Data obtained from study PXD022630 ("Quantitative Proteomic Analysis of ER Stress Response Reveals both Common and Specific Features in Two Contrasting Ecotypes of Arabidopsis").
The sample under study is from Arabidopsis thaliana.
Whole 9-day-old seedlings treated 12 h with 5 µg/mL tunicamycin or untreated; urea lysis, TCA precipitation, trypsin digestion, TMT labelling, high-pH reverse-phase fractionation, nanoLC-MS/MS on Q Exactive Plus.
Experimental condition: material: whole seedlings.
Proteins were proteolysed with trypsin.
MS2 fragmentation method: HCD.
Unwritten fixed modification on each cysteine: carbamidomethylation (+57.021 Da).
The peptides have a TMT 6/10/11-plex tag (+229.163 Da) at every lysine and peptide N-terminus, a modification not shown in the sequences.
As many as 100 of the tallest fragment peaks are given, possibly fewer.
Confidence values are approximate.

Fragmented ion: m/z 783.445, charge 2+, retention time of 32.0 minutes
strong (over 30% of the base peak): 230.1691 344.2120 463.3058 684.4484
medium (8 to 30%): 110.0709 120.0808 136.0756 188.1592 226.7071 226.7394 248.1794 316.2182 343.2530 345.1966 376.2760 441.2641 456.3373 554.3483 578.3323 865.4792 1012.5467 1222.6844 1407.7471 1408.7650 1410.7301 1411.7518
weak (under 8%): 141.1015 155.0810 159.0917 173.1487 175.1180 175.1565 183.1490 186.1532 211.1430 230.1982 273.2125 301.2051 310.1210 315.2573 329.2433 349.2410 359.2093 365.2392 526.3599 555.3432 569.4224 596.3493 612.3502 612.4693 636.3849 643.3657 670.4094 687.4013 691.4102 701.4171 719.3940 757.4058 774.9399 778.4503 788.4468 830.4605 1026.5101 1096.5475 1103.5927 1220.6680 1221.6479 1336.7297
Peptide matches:
  NPLFSSLDSK (99%)
PTMs: only the fixed ones
Theoretical neutral mass: 1564.8867 Da
What each peak is: 120.08 -> immonium F; 230.17 -> tag ion; 316.22 -> a1; 344.21 -> b1; 376.28 -> y1; 441.26 -> b2; 463.31 -> y2; 554.35 -> b3; 555.34 -> b3 iso1; 578.33 -> y3; 691.41 -> y4; 701.42 -> b4; 774.94 -> prec-NH3^2; 778.45 -> y5; 788.45 -> b5; 865.48 -> y6; 1012.55 -> y7; 1103.59 -> b8; 1222.68 -> y9